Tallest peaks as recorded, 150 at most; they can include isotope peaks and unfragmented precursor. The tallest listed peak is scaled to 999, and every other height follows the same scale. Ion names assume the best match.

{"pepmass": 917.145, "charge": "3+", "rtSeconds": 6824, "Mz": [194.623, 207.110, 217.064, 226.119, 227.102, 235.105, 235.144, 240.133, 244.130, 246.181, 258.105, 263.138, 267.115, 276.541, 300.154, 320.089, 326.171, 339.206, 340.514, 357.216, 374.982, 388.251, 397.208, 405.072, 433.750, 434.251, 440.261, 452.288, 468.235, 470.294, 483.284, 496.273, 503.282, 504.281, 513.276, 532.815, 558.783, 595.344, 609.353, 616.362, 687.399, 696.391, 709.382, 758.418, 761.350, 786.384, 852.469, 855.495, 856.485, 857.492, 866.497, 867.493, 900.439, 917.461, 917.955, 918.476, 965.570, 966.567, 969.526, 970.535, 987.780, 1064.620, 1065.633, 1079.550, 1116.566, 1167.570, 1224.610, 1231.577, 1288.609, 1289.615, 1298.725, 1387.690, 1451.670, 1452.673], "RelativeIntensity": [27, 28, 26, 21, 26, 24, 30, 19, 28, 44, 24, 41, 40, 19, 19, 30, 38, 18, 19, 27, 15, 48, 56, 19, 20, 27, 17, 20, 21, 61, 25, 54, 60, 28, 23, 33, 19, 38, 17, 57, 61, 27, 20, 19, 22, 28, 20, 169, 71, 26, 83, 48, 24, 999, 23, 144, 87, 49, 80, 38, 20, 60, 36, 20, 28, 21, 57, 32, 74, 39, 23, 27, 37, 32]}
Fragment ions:
246.181	y2+
388.251	y4+
503.282	y5+
616.362	y6+
687.399	y7+
855.495	y9+
969.526	y10+
1116.566	y11+
558.783	y11++
1231.577	y12+
1288.609	y13+
1451.670	y14+
357.216	b3+
470.294	b4+
696.391	b6+
866.497	b8+
433.750	b8++
965.570	b9+
483.284	b9++
1064.620	b10+
532.815	b10++
1298.725	b12+
1224.610	y13-CH4SO+
339.206	b3-H2O+
452.288	b4-H2O+
207.110	internal-YA-CO
227.102	internal-PE
235.105	internal-YA
235.144	internal-VY-CO
240.133	internal-PAA
244.130	internal-DK
258.105	internal-DAA
263.138	internal-VY
300.154	internal-EVA
320.089	internal-GN[Deamidated]M[Oxidation]
326.171	internal-PEV
397.208	internal-PEVA
496.273	internal-PEVAV
595.344	internal-PEVAVV
504.281	y5+ M+1
867.493	b8+ M+1
966.567	b9+ M+1
970.535	y10+ M+1
1289.615	y13+ M+1
1452.673	y14+ M+1
Ranked matches:
1) IDKLPEVAVVYAYGN[Deamidated]M[Oxidation]NPAAIDAAVK, confident
Formula: C124H197N29O39S
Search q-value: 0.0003
Taxon: Cupriavidus metallidurans
Precursor neutral mass: 2748.413 Da

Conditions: The sample material stems from Cupriavidus metallidurans CH34. Conditions of this sample: medium: Tris-buffered mineral salt medium with sodium gluconate. Protease used: trypsin. The spectra come from Orbitrap Exploris 480, and fragmentation was by HCD.